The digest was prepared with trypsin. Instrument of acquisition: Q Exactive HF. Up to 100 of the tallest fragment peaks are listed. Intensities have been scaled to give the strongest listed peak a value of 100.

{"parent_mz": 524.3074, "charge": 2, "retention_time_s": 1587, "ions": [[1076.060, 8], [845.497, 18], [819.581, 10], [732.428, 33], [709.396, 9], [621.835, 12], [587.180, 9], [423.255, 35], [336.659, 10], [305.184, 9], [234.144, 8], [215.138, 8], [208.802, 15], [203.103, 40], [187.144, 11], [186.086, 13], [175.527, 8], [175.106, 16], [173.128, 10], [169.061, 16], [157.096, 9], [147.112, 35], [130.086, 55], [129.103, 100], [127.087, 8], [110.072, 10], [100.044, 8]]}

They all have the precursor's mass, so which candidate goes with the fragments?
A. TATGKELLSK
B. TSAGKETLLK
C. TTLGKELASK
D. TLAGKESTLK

The answer is TTLGKELASK, option C.

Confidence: 99%
Peak labels: y1-H2O+ at 129.103; y1-NH3+ at 130.086; b2+ at 203.103; y1+ at 147.112; y8++ at 423.255; y7+ at 732.428; y8+ at 845.497; a2+ at 175.106; TL-CO internal at 187.144; y3+ at 305.184; y2+ at 234.144; TL internal at 215.138